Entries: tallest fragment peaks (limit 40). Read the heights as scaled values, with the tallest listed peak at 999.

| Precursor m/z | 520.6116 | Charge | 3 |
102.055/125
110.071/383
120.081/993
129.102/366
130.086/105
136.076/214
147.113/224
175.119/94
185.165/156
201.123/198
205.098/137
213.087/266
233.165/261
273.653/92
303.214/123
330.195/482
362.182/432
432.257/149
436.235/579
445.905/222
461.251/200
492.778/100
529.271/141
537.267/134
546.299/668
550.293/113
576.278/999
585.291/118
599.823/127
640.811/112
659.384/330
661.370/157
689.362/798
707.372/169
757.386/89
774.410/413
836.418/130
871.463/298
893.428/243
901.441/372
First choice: (pyro)-QIHVDLPDLNERK (prob. 0.99)
Share of listed intensity explained: 74% | Cleavages seen: 11 of 12 | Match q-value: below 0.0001
Fragment annotation: 576.278 is b5, 689.362 is b6, 546.299 is y4, 436.235 is y7++, 330.195 is y5++, 362.182 is b3, 774.410 is y6, 110.071 is imm. H, 901.441 is b8, 129.102 is y1-H2O, 659.384 is y5, 871.463 is y7, 213.087 is internal PD, 147.113 is y1, 445.905 is y11+++, 461.251 is b4, 661.370 is a6, 432.257 is y3, 529.271 is y4-NH3, 599.823 is y10++, 102.055 is imm. E, 303.214 is y2, 550.293 is y9++, 130.086 is y1-NH3, 492.778 is y8++, 273.653 is y4++, 757.386 is y6-NH3

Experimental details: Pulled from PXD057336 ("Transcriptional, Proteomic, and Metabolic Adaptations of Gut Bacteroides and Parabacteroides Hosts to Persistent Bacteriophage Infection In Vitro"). Digestion enzyme: trypsin. The measurements used Orbitrap Exploris 480 as the mass spectrometer and HCD for fragmentation.